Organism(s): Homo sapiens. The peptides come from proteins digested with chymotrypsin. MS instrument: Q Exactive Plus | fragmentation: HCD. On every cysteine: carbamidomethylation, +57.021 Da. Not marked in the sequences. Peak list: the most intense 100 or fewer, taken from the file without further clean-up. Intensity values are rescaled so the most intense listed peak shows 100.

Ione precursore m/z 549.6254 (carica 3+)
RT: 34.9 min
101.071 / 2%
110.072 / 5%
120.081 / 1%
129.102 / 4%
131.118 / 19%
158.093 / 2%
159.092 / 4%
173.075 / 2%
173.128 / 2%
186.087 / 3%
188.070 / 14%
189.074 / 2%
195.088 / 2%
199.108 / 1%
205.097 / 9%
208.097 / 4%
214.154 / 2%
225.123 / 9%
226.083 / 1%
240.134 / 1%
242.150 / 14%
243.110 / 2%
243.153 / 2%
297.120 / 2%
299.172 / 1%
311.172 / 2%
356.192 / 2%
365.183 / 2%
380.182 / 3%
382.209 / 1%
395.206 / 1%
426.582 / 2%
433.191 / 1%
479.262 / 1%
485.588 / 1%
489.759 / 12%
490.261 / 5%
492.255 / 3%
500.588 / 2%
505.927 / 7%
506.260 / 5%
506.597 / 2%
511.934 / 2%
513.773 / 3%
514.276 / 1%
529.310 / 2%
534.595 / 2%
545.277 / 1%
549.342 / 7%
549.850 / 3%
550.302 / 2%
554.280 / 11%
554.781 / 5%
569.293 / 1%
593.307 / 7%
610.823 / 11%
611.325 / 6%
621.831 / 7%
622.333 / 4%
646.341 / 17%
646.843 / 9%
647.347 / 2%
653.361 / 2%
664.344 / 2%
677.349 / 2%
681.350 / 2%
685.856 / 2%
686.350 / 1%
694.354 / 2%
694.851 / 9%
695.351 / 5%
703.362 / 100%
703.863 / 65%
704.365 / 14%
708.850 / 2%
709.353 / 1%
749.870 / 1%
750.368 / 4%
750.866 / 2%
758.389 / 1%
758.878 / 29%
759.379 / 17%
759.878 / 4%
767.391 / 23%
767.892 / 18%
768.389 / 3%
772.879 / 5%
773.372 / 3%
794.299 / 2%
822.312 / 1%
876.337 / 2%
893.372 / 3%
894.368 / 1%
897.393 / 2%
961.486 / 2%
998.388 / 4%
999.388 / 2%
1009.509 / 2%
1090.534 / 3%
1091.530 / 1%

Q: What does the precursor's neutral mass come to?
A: That works out to 1645.854 Da: (m/z − 1.00728) × 3.

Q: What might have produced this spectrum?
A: LQNAIESRQARPTY
How sure: 0.99

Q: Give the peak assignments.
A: 703.36 = y12++, 703.86 = y12++ isotope, 758.88 = y13-NH3++, 767.39 = y13++, 767.89 = y13++ isotope, 759.38 = y13-NH3++ isotope, 646.34 = y11++, 704.37 = y12++ 2nd isotope, 242.15 = b2+, 489.76 = y8++, 610.82 = y10++, 554.28 = y9++, 646.84 = y11++ isotope, 694.85 = y12-NH3++, 225.12 = b2-NH3+, 611.33 = y10++ isotope, 490.26 = y8++ isotope, 554.78 = y9++ isotope, 695.35 = y12-NH3++ isotope, 759.88 = y13-NH3++ 2nd isotope, 380.18 = y3+, 768.39 = y13++ 2nd isotope, 1090.53 = y9-NH3+, 186.09 = int NA, 647.35 = y11++ 2nd isotope, 158.09 = int NA-CO, 356.19 = b3+, 961.49 = y8-NH3+, 243.11 = int QN, 694.35 = y12-H2O++, 214.15 = a2+, 101.07 = immonium Q, 243.15 = b2+ isotope, 299.17 = int NAI, 758.39 = y13-H2O++, 1091.53 = y9-NH3+ isotope, 545.28 = y9-H2O++, 199.11 = int PT

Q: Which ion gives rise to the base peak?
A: What appears at m/z 703.362 is y12++, namely the last 12 residues (NAIESRQARPTY), charge 2+.

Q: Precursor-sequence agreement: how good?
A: +0.5 ppm, based on a calculated m/z of 549.6251.

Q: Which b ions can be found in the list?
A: b2 and b3.

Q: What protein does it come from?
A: Unconventional myosin-VI (MYO6, Q9UM54), residues 1271 to 1284.